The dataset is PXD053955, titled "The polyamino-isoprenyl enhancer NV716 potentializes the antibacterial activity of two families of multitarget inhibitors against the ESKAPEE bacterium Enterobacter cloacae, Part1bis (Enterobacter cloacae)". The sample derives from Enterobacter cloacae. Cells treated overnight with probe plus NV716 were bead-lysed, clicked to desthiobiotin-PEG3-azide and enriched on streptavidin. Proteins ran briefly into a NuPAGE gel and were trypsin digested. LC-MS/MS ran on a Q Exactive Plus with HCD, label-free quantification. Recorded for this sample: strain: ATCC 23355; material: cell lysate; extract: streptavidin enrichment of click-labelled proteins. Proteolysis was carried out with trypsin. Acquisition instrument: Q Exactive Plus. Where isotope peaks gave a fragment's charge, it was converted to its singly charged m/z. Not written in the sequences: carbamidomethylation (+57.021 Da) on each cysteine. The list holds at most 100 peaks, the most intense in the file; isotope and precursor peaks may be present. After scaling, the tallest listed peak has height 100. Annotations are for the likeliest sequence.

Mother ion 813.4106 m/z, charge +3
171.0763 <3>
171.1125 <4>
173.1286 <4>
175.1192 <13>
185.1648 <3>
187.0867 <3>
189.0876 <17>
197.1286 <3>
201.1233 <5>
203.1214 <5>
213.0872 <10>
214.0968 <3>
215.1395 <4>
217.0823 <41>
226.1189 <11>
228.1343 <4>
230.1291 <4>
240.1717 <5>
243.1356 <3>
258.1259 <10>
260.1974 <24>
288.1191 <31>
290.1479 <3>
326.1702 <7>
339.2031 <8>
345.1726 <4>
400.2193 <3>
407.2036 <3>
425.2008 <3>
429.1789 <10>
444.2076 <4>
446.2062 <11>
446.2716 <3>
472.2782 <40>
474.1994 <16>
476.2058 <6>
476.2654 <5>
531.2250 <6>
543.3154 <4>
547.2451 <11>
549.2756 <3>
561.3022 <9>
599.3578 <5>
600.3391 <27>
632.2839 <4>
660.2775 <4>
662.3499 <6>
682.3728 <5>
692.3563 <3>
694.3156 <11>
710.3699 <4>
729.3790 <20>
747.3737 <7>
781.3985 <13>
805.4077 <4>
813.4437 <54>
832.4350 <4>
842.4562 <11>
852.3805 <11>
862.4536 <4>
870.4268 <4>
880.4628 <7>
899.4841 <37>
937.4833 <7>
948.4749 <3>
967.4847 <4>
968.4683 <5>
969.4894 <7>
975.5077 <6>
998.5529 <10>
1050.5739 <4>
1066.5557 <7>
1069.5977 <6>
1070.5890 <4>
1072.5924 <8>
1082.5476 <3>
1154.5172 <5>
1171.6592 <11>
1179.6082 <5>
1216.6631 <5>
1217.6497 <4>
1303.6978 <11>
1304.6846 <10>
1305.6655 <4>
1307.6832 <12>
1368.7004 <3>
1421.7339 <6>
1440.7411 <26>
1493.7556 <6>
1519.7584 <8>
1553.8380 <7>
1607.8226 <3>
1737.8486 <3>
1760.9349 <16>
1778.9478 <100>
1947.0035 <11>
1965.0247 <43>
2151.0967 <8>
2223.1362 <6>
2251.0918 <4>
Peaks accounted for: y2 = 260.1974 | y4 = 472.2782 | y5 = 543.3154 | y6 = 600.3391 | y7 = 729.3790 | y8 = 842.4562 | y9 = 899.4841 | y10 = 998.5529 | y11 = 1069.5977 | y12 = 1216.6631 | y13 = 1303.6978 | y14 = 1440.7411 | y15 = 1553.8380 | y17 = 1778.9478 | y18 = 1965.0247 | y19 = 2151.0967 | b2 = 217.0823 | b3 = 288.1191 | b4 = 474.1994 | b5 = 660.2775 | y17-18 = 1760.9349 | y18-18 = 1947.0035 | a2 = 189.0876 | a4 = 446.2062 | a5 = 632.2839 | int AV = 171.1125 | int PD = 213.0872 | int LE-28 = 215.1395 | int PQ = 226.1189 | int AVG = 228.1343 | int AW-28 = 230.1291 | int LE = 243.1356 | int AW = 258.1259 | int PDL = 326.1702 | int PQL = 339.2031 | int AWW = 444.2076 | int PQLH = 476.2654
Best candidate: SEAWWPQLHSFAVGLEGAPDLK
Estimated confidence: near certain
Modified residues: none; Theoretical neutral mass: 2437.2066 Da; Backbone bonds with an ion: 17 of 21; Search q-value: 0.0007